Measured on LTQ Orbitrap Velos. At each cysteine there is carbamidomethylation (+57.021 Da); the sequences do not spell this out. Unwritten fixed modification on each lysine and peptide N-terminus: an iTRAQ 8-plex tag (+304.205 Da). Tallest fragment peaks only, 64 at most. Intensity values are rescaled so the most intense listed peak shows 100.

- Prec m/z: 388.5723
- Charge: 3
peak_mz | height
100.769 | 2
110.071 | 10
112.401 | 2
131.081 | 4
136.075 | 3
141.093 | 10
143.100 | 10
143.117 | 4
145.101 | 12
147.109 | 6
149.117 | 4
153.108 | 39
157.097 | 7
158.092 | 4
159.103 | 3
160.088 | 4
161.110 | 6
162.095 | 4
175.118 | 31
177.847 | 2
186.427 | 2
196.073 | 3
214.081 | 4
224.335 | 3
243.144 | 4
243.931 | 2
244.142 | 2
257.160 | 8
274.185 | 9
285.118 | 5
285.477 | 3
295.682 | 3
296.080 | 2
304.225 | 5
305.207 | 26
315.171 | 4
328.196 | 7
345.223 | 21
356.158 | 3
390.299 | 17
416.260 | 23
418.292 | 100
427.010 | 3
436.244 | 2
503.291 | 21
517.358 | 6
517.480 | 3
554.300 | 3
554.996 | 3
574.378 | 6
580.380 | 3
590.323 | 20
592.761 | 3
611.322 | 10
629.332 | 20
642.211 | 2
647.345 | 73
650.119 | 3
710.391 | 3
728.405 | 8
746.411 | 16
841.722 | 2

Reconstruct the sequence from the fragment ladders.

The precursor at m/z 388.5723, charge 3+, has a neutral mass of 1162.695 Da.

The y-ion series, read from the C-terminus, with a start of 19.018 (water plus a proton):
y1 175.118: +156.100 = R
y2 274.185: +99.067 = V
y3 345.223: +71.038 = A
y4 416.260: +71.037 = A
y5 503.291: +87.031 = S
y6 590.323: +87.032 = S
y7 647.345: +57.022 = G
y8 746.411: +99.066 = V
MH+ exceeds the last y ion by 417.29, corresponding to L/I with the terminal +304.21

b ladder, read from the N-terminal end, beginning with a proton (1.007):
b1 418.292: +417.285 = L/I with the terminal +304.21
b2 517.358: +99.066 = V
b3 574.378: +57.020 = G

The peptide comes out as IVGSSAAVR, calculated mass 1162.698 Da. Note that the steps do not separate L from I.

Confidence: almost certain, 99%
Annotated peaks: y1 (175.12), y2 (274.19), y3 (345.22), y4 (416.26), y5 (503.29), y6 (590.32), y7 (647.35), y8 (746.41), b1 (418.29), b2 (517.36), b3 (574.38), y1-NH3 (158.09), y2-NH3 (257.16), y3-NH3 (328.20), y5-H2O^2 (243.14), y7-H2O (629.33), y7-H2O^2 (315.17), y8-H2O (728.41), a1 (390.30), internal-VG (157.10), intact tag (305.21)